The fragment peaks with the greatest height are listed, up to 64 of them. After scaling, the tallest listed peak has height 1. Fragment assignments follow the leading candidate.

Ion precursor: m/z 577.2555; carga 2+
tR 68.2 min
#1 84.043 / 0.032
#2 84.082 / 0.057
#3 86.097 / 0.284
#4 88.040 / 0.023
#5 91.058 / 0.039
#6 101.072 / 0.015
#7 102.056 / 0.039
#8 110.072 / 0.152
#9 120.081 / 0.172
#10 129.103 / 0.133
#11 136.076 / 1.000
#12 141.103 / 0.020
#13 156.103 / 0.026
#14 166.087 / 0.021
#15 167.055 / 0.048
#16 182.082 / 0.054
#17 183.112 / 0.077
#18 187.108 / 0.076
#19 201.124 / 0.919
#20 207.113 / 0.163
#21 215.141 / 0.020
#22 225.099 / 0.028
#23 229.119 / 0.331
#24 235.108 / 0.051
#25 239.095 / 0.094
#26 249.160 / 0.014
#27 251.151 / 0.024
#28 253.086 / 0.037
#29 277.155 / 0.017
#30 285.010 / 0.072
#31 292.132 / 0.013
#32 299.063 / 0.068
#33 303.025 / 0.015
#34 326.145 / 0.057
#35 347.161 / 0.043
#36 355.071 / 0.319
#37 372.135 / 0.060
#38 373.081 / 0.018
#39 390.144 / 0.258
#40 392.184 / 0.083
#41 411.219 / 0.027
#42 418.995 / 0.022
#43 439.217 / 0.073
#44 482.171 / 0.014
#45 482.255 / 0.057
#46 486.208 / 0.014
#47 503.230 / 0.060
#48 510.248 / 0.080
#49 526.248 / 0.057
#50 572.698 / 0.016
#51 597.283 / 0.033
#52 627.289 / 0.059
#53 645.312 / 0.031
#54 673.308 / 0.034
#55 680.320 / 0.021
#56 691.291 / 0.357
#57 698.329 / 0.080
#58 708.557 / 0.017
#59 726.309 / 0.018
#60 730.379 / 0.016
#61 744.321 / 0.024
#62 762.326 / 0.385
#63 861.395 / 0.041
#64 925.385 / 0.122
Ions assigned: 86.097 imm L/I, 88.040 a1, 102.056 y1-CH4SO, 110.072 imm H, 136.076 imm Y, 201.124 a2, 207.113 int YA-CO, 225.099 int HS, 229.119 b2, 235.108 int YA, 249.160 int LY-CO, 251.151 int LH, 253.086 y2, 277.155 int LY, 292.132 int YAG, 326.145 y3-CH4SO, 372.135 y3-H2O, 390.144 y3, 392.184 b3, 503.230 y4, 627.289 y6-CH4SO, 691.291 y6, 698.329 y7-CH4SO, 744.321 y7-H2O, 762.326 y7, 861.395 y8-CH4SO, 925.385 y8
First choice: DLYAGMLHSM[Oxidation] 0.99
Modifications: oxidation on M10 | Explained intensity: 71% | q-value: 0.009 | Taxon: Homo sapiens | Residues the ladder does not order: D1-L2, G5-M6, S9-M10

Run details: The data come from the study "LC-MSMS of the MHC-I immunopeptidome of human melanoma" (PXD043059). The biological material was derived from Homo sapiens. Conditions of this sample: extract: MHC class I immunoprecipitated peptides. These peptides were analyzed without prior protease digestion. Data were collected on orbitrap.